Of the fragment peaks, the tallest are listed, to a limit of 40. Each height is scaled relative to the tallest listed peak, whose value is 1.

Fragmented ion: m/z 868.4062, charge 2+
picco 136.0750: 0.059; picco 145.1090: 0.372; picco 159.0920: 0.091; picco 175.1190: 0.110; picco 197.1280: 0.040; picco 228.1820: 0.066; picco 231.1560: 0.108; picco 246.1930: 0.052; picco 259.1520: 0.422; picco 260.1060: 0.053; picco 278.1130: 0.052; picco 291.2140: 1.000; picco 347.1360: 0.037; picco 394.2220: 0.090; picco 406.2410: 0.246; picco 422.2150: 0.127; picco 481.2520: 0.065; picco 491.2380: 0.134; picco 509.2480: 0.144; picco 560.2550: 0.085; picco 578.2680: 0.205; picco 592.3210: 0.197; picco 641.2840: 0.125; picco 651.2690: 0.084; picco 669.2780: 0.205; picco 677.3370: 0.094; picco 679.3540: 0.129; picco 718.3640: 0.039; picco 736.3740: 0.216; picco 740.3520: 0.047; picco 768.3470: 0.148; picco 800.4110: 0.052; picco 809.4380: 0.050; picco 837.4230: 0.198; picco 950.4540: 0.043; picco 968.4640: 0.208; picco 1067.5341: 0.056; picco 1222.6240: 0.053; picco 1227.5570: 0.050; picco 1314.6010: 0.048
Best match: (+144.10)-NYSC(+57.02)VMTGSWDK(+144.10)
Probability: 99%
Alternative assignments: none
Intensity explained: 85%
Bonds covered: 11 of 11
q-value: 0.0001
Neutral mass: 1734.798 Da
Cleavage: one end was not made by the enzyme
Residues whose order the peaks leave open: none
Peak labels:
291.2140  y1
259.1520  b1
145.1090  cleaved tag
406.2410  y2
736.3740  y5
968.4640  y7
669.2780  b4
837.4230  y6
592.3210  y3
768.3470  b5
509.2480  b3
491.2380  b3-H2O
679.3540  y4
422.2150  b2
641.2840  a4
231.1560  a1
159.0920  W immonium
394.2220  a2
651.2690  b4-H2O
481.2520  a3
136.0750  Y immonium
1067.5341  y8
260.1060  int C(+57.02)V
1227.5570  y9
1314.6010  y10
740.3520  a5
950.4540  y7-H2O
718.3640  y5-H2O
347.1360  int SC(+57.02)V

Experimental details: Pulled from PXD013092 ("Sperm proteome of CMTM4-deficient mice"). Source organism: Mus musculus. Recorded for this sample: material: sperm; itraq mix: Cmtm4 knockout and wild type. The digesting enzyme was trypsin. The spectra were recorded on Q Exactive.